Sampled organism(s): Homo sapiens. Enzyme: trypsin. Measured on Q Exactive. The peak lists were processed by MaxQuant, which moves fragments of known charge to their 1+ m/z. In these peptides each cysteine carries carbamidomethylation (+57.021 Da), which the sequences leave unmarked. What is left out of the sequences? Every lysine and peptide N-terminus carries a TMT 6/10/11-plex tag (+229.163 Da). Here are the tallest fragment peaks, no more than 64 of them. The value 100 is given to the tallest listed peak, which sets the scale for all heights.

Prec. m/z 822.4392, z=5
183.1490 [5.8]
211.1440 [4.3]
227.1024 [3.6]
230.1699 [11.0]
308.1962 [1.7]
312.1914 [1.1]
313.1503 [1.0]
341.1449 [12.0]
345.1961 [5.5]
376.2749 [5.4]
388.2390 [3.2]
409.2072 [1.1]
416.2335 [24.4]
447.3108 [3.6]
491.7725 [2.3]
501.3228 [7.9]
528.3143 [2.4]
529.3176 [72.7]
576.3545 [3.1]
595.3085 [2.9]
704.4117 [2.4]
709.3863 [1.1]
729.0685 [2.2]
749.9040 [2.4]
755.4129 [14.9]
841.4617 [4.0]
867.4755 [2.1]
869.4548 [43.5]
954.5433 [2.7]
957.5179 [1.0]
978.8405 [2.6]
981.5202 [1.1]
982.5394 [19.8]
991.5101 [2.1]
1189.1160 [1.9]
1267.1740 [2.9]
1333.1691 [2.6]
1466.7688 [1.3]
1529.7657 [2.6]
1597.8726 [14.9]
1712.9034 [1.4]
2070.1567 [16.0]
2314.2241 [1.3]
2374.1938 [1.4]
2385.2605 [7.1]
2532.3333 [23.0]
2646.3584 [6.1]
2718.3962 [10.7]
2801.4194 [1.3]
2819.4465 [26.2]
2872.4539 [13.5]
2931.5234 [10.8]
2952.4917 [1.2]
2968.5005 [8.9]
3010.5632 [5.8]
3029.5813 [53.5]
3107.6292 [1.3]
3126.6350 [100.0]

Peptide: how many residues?
Residue count: 28.

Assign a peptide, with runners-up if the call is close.
DAIPENLPPLTADFAEDKDVCKNYQEAK - confident, 99%

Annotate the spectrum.
183.1490 int(IP-CO), 211.1440 int(IP), 227.1024 int(PE), 230.1699 tag ion, 308.1962 int(LPP), 312.1914 int(PLT), 341.1449 int(PEN), 345.1961 b1+, 376.2749 y1+, 388.2390 a2+, 416.2335 b2+, 447.3108 y2+, 501.3228 a3+, 529.3176 b3+, 576.3545 y3+, 595.3085 int(PPLTAD), 704.4117 y4+, 729.0685 y12+++, 749.9040 y8++, 755.4129 b5+, 841.4617 a6+, 867.4755 y5+, 869.4548 b6+, 954.5433 a7+, 981.5202 y6+, 982.5394 b7+, 1466.7688 y19++, 1597.8726 y9+, 1712.9034 y10+, 2070.1567 y11+, 2314.2241 y13+, 2385.2605 y14+, 2532.3333 y15+, 2718.3962 y17+, 2801.4194 y18-H2O+, 2819.4465 y18+, 3029.5813 y20+, 3126.6350 y21+

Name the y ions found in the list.
y1, y2, y3, y4, y5, y6, y8, y9, y10, y11, y12, y13, y14, y15, y17, y18, y19, y20 and y21.